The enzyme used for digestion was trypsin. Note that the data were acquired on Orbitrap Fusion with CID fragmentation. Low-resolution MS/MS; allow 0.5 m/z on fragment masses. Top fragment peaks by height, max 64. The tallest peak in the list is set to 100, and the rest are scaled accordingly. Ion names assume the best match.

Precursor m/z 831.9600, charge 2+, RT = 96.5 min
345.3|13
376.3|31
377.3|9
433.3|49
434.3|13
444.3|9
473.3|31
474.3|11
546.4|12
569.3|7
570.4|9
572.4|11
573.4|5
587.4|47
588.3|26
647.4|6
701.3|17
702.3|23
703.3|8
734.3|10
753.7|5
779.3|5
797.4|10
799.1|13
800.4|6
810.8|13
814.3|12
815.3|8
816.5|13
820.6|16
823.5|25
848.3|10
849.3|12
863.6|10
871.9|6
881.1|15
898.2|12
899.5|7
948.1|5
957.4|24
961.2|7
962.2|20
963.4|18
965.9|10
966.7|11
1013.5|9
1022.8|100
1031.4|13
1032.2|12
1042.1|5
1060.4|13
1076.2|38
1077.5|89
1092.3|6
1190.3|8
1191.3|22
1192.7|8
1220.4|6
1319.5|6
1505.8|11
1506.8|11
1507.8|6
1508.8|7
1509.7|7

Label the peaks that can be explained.
y1 (376.3) | y2 (473.3) | y3 (587.4) | y4 (702.3) | y7(2+) (546.4) | b1 (345.3) | b2 (444.3) | b3 (572.4) | b4 (701.3) | b5 (848.3) | y3-H2O (569.3) | y3-NH3 (570.4) | y5-H2O (797.4) | y1+i (377.3) | y2+i (474.3) | b3+i (573.4) | y4+i (703.3)

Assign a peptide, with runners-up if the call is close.
(+229.16)-DVQEFIDNPK(+229.16), 99%

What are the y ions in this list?
y1, y2, y3, y4 and y7.

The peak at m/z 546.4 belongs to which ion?
You are looking at y7(2+) at m/z 546.4, which corresponds to the last 7 residues (EFIDNPK), charge 2+.